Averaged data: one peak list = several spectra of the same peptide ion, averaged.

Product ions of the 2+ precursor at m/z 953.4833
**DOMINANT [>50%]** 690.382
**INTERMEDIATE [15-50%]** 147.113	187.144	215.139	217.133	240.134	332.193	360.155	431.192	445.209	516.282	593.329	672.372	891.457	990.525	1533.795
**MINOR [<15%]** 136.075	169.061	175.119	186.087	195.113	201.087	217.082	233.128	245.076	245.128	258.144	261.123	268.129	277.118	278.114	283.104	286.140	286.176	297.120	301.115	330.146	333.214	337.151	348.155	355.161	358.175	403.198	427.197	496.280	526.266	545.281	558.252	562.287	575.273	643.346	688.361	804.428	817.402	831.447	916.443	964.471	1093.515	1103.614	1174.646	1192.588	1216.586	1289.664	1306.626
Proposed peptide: DEKPFDAIVSNPPYSVK, firm
Modified residues: none
Chemical formula: C87H132N20O28
Calculated monoisotopic mass: 1904.9520 Da
Explained intensity: 53%
Cleavages seen: 13 of 16
Order taken from the database: D1-E2, P4-F5, S15-V16
Explained peaks:
690.382 y6
360.155 internal-PFD
431.192 internal-PFDA
1533.795 y14
990.525 y9
891.457 y8
147.113 y1
593.329 y5
672.372 y6-H2O
445.209 internal-PPYS
136.075 immonium Y
358.175 internal-PPY
333.214 y3
804.428 y7
1174.646 y11
217.082 a2
348.155 internal-PYS
1103.614 y10
355.161 b3-H2O
1289.664 y12
643.346 internal-PFDAIV
330.146 internal-PYS-H2O
496.280 y4
831.447 y15++
916.443 b8
1216.586 b11
245.076 b2

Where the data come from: Derived from Escherichia coli. The experiment used HCD for fragmentation.